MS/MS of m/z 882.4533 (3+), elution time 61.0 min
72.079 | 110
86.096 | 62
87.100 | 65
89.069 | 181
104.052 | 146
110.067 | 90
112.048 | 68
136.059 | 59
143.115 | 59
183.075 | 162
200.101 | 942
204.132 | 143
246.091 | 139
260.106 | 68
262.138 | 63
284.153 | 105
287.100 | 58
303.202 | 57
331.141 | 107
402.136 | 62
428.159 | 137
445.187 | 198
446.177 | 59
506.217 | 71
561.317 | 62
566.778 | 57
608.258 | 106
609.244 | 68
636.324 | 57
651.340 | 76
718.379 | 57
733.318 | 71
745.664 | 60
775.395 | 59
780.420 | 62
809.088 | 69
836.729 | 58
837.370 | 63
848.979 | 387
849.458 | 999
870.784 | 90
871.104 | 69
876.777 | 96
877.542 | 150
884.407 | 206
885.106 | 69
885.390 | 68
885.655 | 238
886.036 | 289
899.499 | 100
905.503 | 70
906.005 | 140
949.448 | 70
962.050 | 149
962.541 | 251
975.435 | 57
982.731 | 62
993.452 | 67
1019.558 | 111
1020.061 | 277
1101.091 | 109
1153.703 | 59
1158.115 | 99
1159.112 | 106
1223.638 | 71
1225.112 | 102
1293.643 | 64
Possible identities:
1. AQMNYDLIPSVIYTHPEIAWVGK: fairly high
Modifications: none
Error: +0.8 ppm
Backbone bonds with an ion: 10 of 22
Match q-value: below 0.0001
Precursor neutral mass: 2644.338 Da
Residues whose order the peaks leave open: A1-Q2, P9-H15, P16-W20, G22-K23
Peak labels: y2 204.132, y3 303.202, y8 899.499, y16^2+ 905.503, y17^2+ 962.050, y18^2+ 1019.558, y19^2+ 1101.091, y20^2+ 1158.115, y21^2+ 1223.638, b2 200.101, b3 331.141, b4 445.187, b5 608.258, b8 949.448, b2-NH3 183.075, b4-NH3 428.159, prec-NH3^3+ 876.777, immonium V 72.079, immonium L/I 86.096, immonium M 104.052, y16^2+ iso1 906.005

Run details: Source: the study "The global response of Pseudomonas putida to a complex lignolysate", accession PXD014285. Sampled organism(s): Pseudomonas putida KT2440. The proteins underwent trypsin digestion. What were the spectra measured on? 6550 iFunnel Q-TOF LC/MS.